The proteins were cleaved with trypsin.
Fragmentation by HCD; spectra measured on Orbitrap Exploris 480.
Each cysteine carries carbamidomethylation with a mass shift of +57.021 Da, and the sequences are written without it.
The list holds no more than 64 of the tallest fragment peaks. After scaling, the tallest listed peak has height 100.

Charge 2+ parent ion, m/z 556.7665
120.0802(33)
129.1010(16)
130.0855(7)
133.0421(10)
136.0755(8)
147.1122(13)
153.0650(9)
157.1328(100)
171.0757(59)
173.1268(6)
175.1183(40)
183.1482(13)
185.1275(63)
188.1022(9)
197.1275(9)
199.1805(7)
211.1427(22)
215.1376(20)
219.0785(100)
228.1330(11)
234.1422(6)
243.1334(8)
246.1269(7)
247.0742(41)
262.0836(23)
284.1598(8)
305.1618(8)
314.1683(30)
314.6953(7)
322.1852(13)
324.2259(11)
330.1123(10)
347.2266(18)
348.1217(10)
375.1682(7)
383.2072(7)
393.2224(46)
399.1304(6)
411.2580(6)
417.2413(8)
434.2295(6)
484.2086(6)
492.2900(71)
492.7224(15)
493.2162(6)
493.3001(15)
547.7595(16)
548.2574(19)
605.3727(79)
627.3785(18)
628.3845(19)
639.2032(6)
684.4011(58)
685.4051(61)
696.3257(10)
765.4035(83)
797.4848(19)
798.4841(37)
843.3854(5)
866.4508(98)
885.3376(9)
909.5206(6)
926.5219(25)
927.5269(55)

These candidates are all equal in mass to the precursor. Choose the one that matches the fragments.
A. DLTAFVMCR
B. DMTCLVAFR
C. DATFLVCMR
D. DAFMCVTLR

B - DMTCLVAFR. How many b and y ions match? 1 for A, 10 for B, 1 for C and 1 for D.

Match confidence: secure
Peak labels: imm(F) (120.0802) | imm(C(cam)) (133.0421) | y(1) (175.1183) | a(2) (219.0785) | b(2) (247.0742) | internal TC (262.0836) | y(2)-NH3 (305.1618) | y(2) (322.1852) | b(3)-H2O (330.1123) | b(3) (348.1217) | internal TCL (375.1682) | y(6)++ (383.2072) | y(3) (393.2224) | y(4) (492.2900) | precursor-H2O++ (547.7595) | precursor-H2O++ iso1 (548.2574) | y(5) (605.3727) | y(6) (765.4035) | y(7) (866.4508)